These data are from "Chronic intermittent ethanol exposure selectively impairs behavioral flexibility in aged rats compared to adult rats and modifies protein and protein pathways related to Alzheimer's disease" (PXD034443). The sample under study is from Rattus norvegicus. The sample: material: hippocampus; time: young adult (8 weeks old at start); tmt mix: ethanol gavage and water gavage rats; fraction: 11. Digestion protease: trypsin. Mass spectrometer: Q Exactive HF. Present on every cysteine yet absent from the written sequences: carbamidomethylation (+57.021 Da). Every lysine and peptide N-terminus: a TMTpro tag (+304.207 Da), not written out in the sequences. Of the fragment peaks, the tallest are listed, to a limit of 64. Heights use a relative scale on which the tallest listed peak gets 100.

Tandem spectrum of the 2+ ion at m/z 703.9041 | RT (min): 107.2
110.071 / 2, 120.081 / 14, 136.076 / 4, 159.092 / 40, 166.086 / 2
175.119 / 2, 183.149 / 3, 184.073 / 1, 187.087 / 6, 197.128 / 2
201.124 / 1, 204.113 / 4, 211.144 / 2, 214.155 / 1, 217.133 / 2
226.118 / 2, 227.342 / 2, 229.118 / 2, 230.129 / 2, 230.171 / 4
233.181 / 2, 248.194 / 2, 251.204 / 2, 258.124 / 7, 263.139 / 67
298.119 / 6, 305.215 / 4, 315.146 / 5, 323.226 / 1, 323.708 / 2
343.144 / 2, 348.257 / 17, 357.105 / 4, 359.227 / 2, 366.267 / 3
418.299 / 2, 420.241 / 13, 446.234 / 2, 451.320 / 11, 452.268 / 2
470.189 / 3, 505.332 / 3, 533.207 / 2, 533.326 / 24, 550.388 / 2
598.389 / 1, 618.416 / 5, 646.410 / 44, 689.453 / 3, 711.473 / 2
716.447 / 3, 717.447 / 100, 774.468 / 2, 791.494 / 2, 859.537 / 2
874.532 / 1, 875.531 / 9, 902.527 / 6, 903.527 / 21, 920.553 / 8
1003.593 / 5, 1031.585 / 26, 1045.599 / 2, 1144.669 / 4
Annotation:
166.09 y1 +F
263.14 y2 +P
420.24 b1 +D
533.33 b2 +L
646.41 b3 +I
717.45 b4 +A
903.53 b5 +W
1031.59 b6 +Q
1144.67 b7 +I
505.33 a2
618.42 a3
689.45 a4
875.53 a5
1003.59 a6
183.15 int(IP-CO)
211.14 int(IP)
230.13 int(AW-CO)
258.12 int(AW)
315.15 int(WQ)
120.08 imm. F
159.09 imm. W
305.22 cleaved tag
Plausible peptides:
  DLIAWQIPF (high)
Modifications: only the fixed ones; Error: +0.4 ppm; Intensity explained: 75%; Backbone bonds with an ion: 8 of 8; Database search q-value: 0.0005; Neutral mass: 1405.794 Da; Specificity: one end was not made by the enzyme; Order not fixed by the main ion series: none